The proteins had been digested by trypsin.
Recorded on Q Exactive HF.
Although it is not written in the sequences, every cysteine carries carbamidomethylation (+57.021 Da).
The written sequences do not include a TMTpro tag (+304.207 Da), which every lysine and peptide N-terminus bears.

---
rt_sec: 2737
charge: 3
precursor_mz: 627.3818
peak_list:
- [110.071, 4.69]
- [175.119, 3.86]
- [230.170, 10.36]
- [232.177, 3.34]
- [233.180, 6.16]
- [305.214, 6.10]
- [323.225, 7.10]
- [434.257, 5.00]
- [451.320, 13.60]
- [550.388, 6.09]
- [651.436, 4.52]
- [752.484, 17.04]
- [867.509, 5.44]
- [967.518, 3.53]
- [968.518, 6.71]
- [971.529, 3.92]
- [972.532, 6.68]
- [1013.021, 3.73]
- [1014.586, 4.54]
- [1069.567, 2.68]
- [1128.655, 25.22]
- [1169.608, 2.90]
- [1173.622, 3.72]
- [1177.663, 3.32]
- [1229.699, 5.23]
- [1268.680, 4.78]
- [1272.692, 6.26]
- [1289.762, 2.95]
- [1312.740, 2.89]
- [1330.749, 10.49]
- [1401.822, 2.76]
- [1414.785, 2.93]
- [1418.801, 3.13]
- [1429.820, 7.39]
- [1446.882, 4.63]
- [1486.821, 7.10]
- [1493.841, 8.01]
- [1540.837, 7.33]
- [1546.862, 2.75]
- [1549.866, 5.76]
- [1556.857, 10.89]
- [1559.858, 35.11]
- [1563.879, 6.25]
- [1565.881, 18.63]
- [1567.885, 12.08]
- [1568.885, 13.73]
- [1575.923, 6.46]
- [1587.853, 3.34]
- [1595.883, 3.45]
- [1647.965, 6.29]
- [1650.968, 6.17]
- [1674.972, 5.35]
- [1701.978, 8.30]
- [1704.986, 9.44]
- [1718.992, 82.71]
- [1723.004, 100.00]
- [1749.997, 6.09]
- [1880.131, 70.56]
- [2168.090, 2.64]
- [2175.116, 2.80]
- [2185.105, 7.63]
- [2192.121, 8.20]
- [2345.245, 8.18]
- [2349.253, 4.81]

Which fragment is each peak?
451.32 -> y1; 550.39 -> y2; 651.44 -> y3; 752.48 -> y4; 867.51 -> y5; 1014.59 -> y6; 1446.88 -> y7; 434.26 -> b1; 1128.66 -> b4; 1229.70 -> b5; 1330.75 -> b6; 1429.82 -> b7; 1312.74 -> b6-H2O; 1401.82 -> a7; 1880.13 -> precursor; 305.21 -> tag ion

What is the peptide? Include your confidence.
EKFDTTVK - 99%

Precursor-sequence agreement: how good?
Error 0.0 ppm vs. calculated m/z 627.3818.